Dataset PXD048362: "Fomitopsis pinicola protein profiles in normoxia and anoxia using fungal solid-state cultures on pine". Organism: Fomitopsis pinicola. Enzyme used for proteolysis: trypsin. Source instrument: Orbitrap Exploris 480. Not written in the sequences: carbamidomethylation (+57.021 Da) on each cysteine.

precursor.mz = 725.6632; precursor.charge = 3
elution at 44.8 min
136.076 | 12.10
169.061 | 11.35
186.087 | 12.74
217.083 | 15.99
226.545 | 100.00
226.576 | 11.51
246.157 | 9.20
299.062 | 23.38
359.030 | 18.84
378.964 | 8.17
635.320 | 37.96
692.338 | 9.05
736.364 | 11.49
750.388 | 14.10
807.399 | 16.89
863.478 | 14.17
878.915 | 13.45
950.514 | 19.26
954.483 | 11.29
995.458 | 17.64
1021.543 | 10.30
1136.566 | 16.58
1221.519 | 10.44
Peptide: GQTDQREQYDFATPYEAR, probability 0.90
PTMs: none; Elemental formula: C93H135N27O34; Mass error: +0.6 ppm; Share of listed intensity explained: 39%; Protein match: Fe2OG dioxygenase domain-containing protein (FOMPIDRAFT_1046000, S8G3A3); Residues the ladder does not order: G1-Q2, T3-D10, P14-E16, A17-R18
Fragment annotation:
- y2, 246.157
- y5, 635.320
- y6, 736.364
- y7, 807.399
- y8, 954.483
- y16 2+, 995.458
- b2, 186.087
- b10, 1221.519
- y14-NH3 2+, 878.915
- b2-NH3, 169.061
- Imm-Y, 136.076
Further peaks fit a co-eluting peptide: TDVDASLQGGVYAR [z=2] - b2 217.083, y7 750.388, y8 863.478, y9 950.514, y10 1021.543